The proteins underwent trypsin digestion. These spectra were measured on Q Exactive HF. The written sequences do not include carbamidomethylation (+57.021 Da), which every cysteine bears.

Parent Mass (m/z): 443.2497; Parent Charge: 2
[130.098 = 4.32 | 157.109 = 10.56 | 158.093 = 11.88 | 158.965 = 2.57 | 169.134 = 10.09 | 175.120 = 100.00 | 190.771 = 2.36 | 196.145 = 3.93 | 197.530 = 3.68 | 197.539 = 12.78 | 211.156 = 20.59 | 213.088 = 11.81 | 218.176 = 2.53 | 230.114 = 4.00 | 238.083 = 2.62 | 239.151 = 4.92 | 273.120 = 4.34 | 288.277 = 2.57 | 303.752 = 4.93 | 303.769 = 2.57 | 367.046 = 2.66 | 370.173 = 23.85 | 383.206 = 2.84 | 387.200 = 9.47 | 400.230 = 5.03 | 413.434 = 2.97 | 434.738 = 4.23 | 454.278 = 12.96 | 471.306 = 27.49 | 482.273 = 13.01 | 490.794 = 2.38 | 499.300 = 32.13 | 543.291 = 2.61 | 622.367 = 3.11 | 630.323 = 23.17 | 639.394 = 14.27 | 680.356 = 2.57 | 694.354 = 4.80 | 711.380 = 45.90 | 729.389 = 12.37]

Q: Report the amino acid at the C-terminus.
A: Arginine, R.

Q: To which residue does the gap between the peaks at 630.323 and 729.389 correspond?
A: The residue mass of valine (V) is 99.068, which matches the gap of 99.066.

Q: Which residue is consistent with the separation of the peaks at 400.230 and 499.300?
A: Observed 99.070, residue mass 99.068, matched to valine (V).

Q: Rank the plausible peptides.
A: RVSGVPDR
Reliability: 99%

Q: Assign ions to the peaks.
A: y1-H2O (157.109), y1-NH3 (158.093), y1 (175.120), int PD (213.088), b2-NH3 (239.151), y2-NH3 (273.120), y3-NH3 (370.173), b4-NH3 (383.206), y3 (387.200), b4 (400.230), parent-NH3 2+ (434.738), a5 (471.306), b5-NH3 (482.273), b5 (499.300), y5 (543.291), y6 (630.323), b7-NH3 (694.354), b7 (711.380), y7 (729.389)

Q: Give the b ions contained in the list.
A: b4, b5 and b7.